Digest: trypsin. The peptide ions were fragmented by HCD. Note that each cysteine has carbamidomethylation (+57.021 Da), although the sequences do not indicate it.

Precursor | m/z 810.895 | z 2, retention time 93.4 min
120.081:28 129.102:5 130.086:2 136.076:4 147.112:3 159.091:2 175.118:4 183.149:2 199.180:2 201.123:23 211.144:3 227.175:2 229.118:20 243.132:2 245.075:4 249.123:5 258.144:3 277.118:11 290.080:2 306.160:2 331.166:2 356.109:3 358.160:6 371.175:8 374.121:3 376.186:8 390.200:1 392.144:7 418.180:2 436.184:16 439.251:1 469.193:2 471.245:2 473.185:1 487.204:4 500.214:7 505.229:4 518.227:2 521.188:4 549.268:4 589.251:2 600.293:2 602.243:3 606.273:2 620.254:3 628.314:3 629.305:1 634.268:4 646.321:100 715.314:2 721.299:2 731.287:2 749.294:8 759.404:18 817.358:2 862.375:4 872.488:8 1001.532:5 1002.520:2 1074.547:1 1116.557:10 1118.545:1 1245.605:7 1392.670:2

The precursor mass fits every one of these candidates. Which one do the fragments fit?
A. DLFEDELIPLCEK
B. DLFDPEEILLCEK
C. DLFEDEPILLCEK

Option A. b and y ions matched to peaks: 16 for A, 7 for B and 13 for C.

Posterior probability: 99%
Peaks accounted for: y1 147.112; y3 436.184; y4 549.268; y5 646.321; y6 759.404; y7 872.488; y8 1001.532; y9 1116.557; y10 1245.605; y11 1392.670; b2 229.118; b3 376.186; b4 505.229; b5 620.254; b6 749.294; b7 862.375; y1-H2O 129.102; y1-NH3 130.086; y2-H2O 258.144; y5-H2O 628.314; b5-H2O 602.243; b6-H2O 731.287; a2 201.123; a6 721.299; int. IP-CO 183.149; int. LI-CO 199.180; int. IP 211.144; int. LI 227.175; int. EL 243.132; int. ED 245.075; int. FE-CO 249.123; int. FE 277.118; int. CE 290.080; int. EDE-H2O 356.109; int. DEL 358.160; int. PLC 371.175; int. EDE 374.121; int. LFE 390.200; int. FED 392.144; int. DELI 471.245; int. EDEL 487.204; int. PLCE 500.214; int. FEDE 521.188; immonium F 120.081